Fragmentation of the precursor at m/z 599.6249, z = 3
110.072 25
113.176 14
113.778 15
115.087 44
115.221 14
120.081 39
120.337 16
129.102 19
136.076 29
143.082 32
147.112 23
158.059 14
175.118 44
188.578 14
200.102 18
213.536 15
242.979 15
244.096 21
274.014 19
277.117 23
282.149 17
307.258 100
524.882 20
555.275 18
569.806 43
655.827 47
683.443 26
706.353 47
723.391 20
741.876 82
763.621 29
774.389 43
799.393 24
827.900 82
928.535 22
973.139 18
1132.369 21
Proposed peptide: AAGDATGDMFEVSTIRR
Assignment confidence: good, 90%
Chemical formula: C74H121N23O27S | Monoisotopic mass: 1795.8523 Da | Matched intensity: 47% | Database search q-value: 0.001 | Residues whose order the peaks leave open: G7-D8, M9-R16
Fragment assignments: y1 = 175.118; y9^2 = 569.806; y11^2 = 655.827; y12^2 = 706.353; y13^2 = 741.876; y14^2 = 799.393; y15^2 = 827.900; b2 = 143.082; b3 = 200.102; a2 = 115.087; int FE = 277.117; imm. F = 120.081

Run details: Species sampled: Ixodes ricinus. The sample: material: whole tick protein extract (pooled ticks). Digestion protease: trypsin. Instrument: Q Exactive HF, HCD.